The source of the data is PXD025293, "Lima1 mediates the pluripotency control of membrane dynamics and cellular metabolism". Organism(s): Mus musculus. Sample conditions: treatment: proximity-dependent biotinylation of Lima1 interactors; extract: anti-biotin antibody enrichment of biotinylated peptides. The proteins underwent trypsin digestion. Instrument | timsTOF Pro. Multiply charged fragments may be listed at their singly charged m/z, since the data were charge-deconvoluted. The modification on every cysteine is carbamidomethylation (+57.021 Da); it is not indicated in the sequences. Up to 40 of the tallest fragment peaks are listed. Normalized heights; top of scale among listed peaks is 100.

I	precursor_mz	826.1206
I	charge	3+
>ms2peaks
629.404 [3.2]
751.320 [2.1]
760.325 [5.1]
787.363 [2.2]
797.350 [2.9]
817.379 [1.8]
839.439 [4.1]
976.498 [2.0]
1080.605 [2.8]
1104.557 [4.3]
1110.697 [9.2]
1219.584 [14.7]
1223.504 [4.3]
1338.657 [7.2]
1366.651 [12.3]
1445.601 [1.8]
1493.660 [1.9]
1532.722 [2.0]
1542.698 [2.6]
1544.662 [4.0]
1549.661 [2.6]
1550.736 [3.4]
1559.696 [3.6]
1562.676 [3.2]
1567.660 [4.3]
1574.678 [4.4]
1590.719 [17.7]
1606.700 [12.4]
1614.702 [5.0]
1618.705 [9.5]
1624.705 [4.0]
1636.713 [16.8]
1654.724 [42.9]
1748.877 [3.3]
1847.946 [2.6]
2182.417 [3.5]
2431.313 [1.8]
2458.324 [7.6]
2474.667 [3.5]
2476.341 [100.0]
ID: TRTFYGLHQDFPSVVVVGLGKR
Match confidence: fairly confident, 90%
Chemical formula: C114H178N32O30 | Calculated mass: 2475.3387 Da | Mass error: +0.5 ppm | Cleavages seen: 8 of 21 | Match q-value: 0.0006 | Protein: Cytosol aminopeptidase (Lap3, Q9CPY7) | Neutral mass: 2475.340 Da | Residues the ladder does not order: T1-L7, P12-S13, V17-R22
Assigned peaks:
629.404,y6
839.439,b7
976.498,b8
1104.557,b9
1110.697,y11
1219.584,b10
1338.657,a11
1366.651,b11
1532.722,b13-H2O
1550.736,b13
1748.877,b15
1847.946,b16
2476.341,precursor